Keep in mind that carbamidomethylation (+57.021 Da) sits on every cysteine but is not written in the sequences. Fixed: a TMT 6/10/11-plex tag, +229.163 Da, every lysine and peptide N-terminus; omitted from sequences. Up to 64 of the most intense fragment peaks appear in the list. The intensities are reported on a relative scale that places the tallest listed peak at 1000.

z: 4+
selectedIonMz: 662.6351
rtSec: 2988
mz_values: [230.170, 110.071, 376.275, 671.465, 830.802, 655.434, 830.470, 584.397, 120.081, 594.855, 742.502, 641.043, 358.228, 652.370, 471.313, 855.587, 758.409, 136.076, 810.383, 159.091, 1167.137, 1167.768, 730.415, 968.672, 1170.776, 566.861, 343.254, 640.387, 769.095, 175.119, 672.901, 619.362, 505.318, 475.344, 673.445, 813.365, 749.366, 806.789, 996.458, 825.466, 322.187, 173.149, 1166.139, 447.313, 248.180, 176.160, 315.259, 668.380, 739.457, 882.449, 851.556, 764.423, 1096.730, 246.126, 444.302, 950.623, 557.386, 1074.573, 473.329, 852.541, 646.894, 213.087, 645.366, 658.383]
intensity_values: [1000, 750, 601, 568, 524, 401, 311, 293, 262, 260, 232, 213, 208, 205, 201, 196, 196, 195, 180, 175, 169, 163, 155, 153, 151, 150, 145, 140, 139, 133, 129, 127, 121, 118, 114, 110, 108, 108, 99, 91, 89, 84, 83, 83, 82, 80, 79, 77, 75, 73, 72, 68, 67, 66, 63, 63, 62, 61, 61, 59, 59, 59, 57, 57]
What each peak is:
y1: 376.275
y2: 505.318
y3: 668.380
y5²⁺: 594.855
y6²⁺: 652.370
y8²⁺: 758.409
y13³⁺: 769.095
b1: 343.254
b2: 444.302
b3: 557.386
b6²⁺: 566.861
b8²⁺: 672.901
b9²⁺: 730.415
a1: 315.259
precursor-NH3⁴⁺: 658.383
Y immonium: 136.076
cleaved tag: 230.170
Top candidate: LTLSMKPDDKYYEK
Certainty: very strong
Modifications: only the fixed ones
Formula: C110[13C]16H203N21[15N]4O33S
Calculated mass: 2646.5114 Da
Precursor mass error: -0.0 ppm
Cleavages seen: 9 of 13
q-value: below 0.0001
Protein's organism: Mus musculus
Precursor neutral mass: 2646.511 Da

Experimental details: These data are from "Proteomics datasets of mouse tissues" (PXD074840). The biological material was derived from Mus musculus. Sample conditions: strain: C57BL/6N; sex: male and female mixed in TMT set. Protease used: trypsin. Fragmentation by HCD; spectra measured on Orbitrap Exploris 240.